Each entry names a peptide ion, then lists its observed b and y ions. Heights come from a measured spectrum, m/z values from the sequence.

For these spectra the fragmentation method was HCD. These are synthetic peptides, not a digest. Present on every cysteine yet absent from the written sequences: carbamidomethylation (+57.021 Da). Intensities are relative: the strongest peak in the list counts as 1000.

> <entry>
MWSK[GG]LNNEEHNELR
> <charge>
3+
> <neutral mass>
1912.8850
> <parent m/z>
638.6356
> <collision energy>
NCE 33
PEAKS
mz:175.119 int:560 y1 | mz:288.203 int:590 y2 | mz:318.127 int:480 b2 | mz:334.677 int:320 y5 2+ |
mz:417.246 int:180 y3 | mz:520.741 int:260 y8 2+ | mz:531.289 int:660 y4 | mz:577.763 int:470 y9 2+ |
mz:634.305 int:700 y10 2+ | mz:668.347 int:810 y5 | mz:755.374 int:470 y11 2+ | mz:797.390 int:650 y6 |
mz:798.890 int:1000 y12 2+ | mz:891.930 int:160 y13 2+ | mz:926.433 int:380 y7 | mz:1040.476 int:480 y8 |
mz:1154.518 int:650 y9 | mz:1267.603 int:690 y10
$$$$

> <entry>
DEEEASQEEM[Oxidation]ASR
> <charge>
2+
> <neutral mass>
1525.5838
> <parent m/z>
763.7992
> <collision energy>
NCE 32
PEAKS
mz:175.119 int:110 y1 | mz:245.077 int:970 b2 | mz:262.151 int:170 y2 | mz:333.188 int:220 y3 |
mz:374.119 int:460 b3 | mz:480.223 int:170 y4 | mz:503.162 int:260 b4 | mz:574.199 int:110 b5 |
mz:609.266 int:280 y5 | mz:661.231 int:60 b6 | mz:738.309 int:480 y6 | mz:866.367 int:300 y7 |
mz:953.399 int:1000 y8 | mz:1024.436 int:610 y9 | mz:1153.479 int:210 y10 | mz:1282.522 int:120 y11
$$$$

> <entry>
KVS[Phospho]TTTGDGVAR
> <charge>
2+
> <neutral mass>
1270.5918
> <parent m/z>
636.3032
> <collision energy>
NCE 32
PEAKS
mz:175.119 int:333 y1 | mz:228.171 int:803 b2 | mz:246.156 int:76 y2 | mz:345.224 int:30 y3 |
mz:395.169 int:61 b3 | mz:402.246 int:1000 y4 | mz:496.217 int:30 b4 | mz:517.273 int:61 y5 |
mz:574.294 int:364 y6 | mz:675.342 int:424 y7 | mz:776.390 int:500 y8 | mz:870.360 int:424 b8 |
mz:877.437 int:879 y9 | mz:1026.450 int:45 b10 | mz:1044.436 int:348 y10 | mz:1097.487 int:15 b11 |
mz:1143.504 int:45 y11
$$$$

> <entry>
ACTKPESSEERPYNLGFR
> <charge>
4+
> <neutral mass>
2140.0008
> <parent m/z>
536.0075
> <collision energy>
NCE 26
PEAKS
mz:175.119 int:41 y1 | mz:232.075 int:347 b2 | mz:333.123 int:41 b3 | mz:344.160 int:20 b6 2+ |
mz:379.209 int:143 y3 | mz:456.562 int:41 y11 3+ | mz:492.293 int:61 y4 | mz:511.780 int:143 y8 2+ |
mz:560.937 int:184 y14 3+ | mz:576.301 int:265 y9 2+ | mz:603.636 int:122 y15 3+ | mz:606.336 int:20 y5 |
mz:637.318 int:959 y16 3+ | mz:640.823 int:184 y10 2+ | mz:684.339 int:224 y11 2+ | mz:687.313 int:20 b6 |
mz:690.662 int:959 y17 3+ | mz:727.855 int:204 y12 2+ | mz:768.343 int:20 b13 2+ | mz:774.345 int:20 b7 |
mz:792.376 int:20 y13 2+ | mz:825.365 int:122 b14 2+ | mz:840.902 int:1000 y14 2+
$$$$

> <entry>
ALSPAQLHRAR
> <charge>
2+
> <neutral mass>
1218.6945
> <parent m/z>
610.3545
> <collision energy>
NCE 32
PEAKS
mz:175.119 int:600 y1 | mz:185.128 int:400 b2 | mz:474.778 int:1000 y8 2+ | mz:518.294 int:600 y9 2+
$$$$

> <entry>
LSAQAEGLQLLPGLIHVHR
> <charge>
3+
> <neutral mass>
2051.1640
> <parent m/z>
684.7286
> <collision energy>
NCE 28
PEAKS
mz:175.119 int:40 y1 | mz:201.123 int:120 b2 | mz:272.160 int:20 b3 | mz:274.656 int:20 y4 2+ |
mz:312.178 int:60 y2 | mz:400.219 int:60 b4 | mz:411.246 int:30 y3 | mz:464.777 int:450 y8 2+ |
mz:471.256 int:50 b5 | mz:521.319 int:100 y9 2+ | mz:548.305 int:90 y4 | mz:577.861 int:50 y10 2+ |
mz:600.299 int:40 b6 | mz:641.891 int:90 y11 2+ | mz:657.320 int:30 b7 | mz:661.389 int:70 y5 |
mz:698.433 int:40 y12 2+ | mz:726.944 int:190 y13 2+ | mz:770.404 int:40 b8 | mz:774.473 int:10 y6 |
mz:791.465 int:240 y14 2+ | mz:826.983 int:410 y15 2+ | mz:831.495 int:50 y7 | mz:891.013 int:100 y16 2+ |
mz:898.463 int:130 b9 | mz:926.531 int:150 y17 2+ | mz:928.548 int:1000 y8 | mz:970.047 int:110 y18 2+ |
mz:1011.547 int:80 b10 | mz:1041.632 int:100 y9 | mz:1124.631 int:20 b11 | mz:1154.716 int:50 y10 |
mz:1282.774 int:20 y11
$$$$

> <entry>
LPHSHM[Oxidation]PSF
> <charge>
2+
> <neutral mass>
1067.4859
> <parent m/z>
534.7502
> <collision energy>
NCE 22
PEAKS
mz:166.086 int:40 y1 | mz:211.144 int:50 b2 | mz:253.118 int:20 y2 | mz:348.203 int:30 b3 |
mz:350.171 int:270 y3 | mz:408.695 int:30 b7 2+ | mz:429.682 int:1000 y7 2+ | mz:435.235 int:10 b4 |
mz:452.211 int:290 b8 2+ | mz:478.208 int:240 y8 2+ | mz:497.206 int:50 y4 | mz:572.294 int:40 b5 |
mz:719.329 int:270 b6 | mz:721.297 int:30 y6 | mz:858.356 int:80 y7
$$$$

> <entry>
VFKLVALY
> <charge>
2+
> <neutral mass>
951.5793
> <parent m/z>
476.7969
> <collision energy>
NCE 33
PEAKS
mz:182.081 int:1000 y1 | mz:247.144 int:70 b2 | mz:295.165 int:190 y2 | mz:329.718 int:10 b6 2+ |
mz:375.239 int:50 b3 | mz:488.323 int:200 b4 | mz:587.392 int:120 b5 | mz:658.429 int:440 b6 |
mz:706.450 int:160 y6 | mz:771.513 int:100 b7 | mz:853.518 int:80 y7
$$$$

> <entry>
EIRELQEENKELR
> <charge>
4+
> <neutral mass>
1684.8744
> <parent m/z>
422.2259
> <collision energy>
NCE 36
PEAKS
mz:175.119 int:460 y1 | mz:200.121 int:10 b3 2+ | mz:273.174 int:50 y4 2+ | mz:288.203 int:1000 y2 |
mz:330.195 int:170 y5 2+ | mz:394.717 int:30 y6 2+ | mz:399.235 int:280 b3 | mz:417.246 int:730 y3 |
mz:459.238 int:90 y7 2+ | mz:481.923 int:20 y11 3+ | mz:514.256 int:160 b8 2+ | mz:528.278 int:70 b4 |
mz:545.341 int:350 y4 | mz:641.362 int:100 b5 | mz:659.383 int:310 y5 | mz:788.426 int:150 y6 |
mz:917.469 int:40 y7
$$$$

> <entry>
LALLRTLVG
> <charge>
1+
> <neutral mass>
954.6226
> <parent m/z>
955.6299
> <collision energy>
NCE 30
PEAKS
mz:185.128 int:220 b2 | mz:298.213 int:570 b3 | mz:411.297 int:230 b4 | mz:545.341 int:240 y5 |
mz:567.398 int:890 b5 | mz:658.425 int:160 y6 | mz:668.445 int:280 b6 | mz:781.529 int:240 b7 |
mz:880.598 int:1000 b8
$$$$

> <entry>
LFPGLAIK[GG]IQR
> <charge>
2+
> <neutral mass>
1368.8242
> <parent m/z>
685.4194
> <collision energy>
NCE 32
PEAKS
mz:175.119 int:30 y1 | mz:261.160 int:50 b2 | mz:303.178 int:40 y2 | mz:386.245 int:10 y5 2+ |
mz:416.262 int:50 y3 | mz:478.306 int:20 y7 2+ | mz:506.817 int:20 y8 2+ | mz:555.343 int:1000 y9 2+ |
mz:628.877 int:50 y10 2+ | mz:658.399 int:170 y4 | mz:771.484 int:170 y5 | mz:842.521 int:260 y6 |
mz:955.605 int:70 y7 | mz:1012.626 int:140 y8 | mz:1109.679 int:320 y9
$$$$

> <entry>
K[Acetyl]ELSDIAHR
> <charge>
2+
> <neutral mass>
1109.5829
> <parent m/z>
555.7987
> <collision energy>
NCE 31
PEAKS
mz:175.119 int:140 y1 | mz:300.155 int:470 b2 | mz:312.178 int:90 y2 | mz:383.215 int:160 y3 |
mz:406.225 int:30 y7 2+ | mz:413.239 int:160 b3 | mz:496.299 int:260 y4 | mz:500.271 int:20 b4 |
mz:611.326 int:170 y5 | mz:615.298 int:50 b5 | mz:698.358 int:570 y6 | mz:811.442 int:1000 y7 |
mz:936.479 int:20 b8 | mz:940.485 int:320 y8
$$$$

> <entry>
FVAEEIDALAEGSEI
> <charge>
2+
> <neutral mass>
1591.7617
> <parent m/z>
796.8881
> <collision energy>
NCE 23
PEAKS
mz:132.102 int:170 y1 | mz:247.144 int:280 b2 | mz:261.145 int:290 y2 | mz:318.181 int:150 b3 |
mz:405.198 int:380 y4 | mz:447.224 int:120 b4 | mz:534.241 int:560 y5 | mz:576.266 int:180 b5 |
mz:605.278 int:1000 y6 | mz:689.350 int:470 b6 | mz:718.362 int:240 y7 | mz:804.377 int:180 b7 |
mz:875.415 int:540 b8 | mz:904.426 int:120 y9 | mz:988.499 int:850 b9 | mz:1059.536 int:560 b10 |
mz:1188.578 int:370 b11 | mz:1245.600 int:170 b12 | mz:1346.632 int:120 y13
$$$$